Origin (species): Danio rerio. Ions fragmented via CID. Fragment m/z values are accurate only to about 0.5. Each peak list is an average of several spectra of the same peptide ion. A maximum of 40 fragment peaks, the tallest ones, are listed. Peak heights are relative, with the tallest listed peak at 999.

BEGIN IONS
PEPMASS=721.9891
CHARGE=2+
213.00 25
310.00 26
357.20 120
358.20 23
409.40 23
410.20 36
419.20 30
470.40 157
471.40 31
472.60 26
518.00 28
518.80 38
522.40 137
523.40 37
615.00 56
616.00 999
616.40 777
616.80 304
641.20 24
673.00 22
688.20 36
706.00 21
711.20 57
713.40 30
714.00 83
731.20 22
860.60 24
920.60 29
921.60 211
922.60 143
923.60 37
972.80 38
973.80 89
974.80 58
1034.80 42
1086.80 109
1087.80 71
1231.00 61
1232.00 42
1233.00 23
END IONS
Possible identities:
  VLPVIPQLIIPIK (secure, 99%)
Mods: none
Formula: C72H127N15O15
Calculated monoisotopic mass: 1441.9636 Da
Cleavages seen: 6 of 12
Residues the ladder does not order: V1-L2, P3-V4, P6-L8, P11-K13
Annotated peaks: 357.20 y3, 358.20 y3 isotope, 409.40 b4, 470.40 y4, 471.40 y4 isotope, 518.00 y9 2+, 522.40 b5, 523.40 b5 isotope, 616.00 y11 2+, 860.60 b8, 921.60 y8, 922.60 y8 isotope, 973.80 b9, 974.80 b9 isotope, 1034.80 y9, 1086.80 b10, 1087.80 b10 isotope, 1231.00 y11, 1232.00 y11 isotope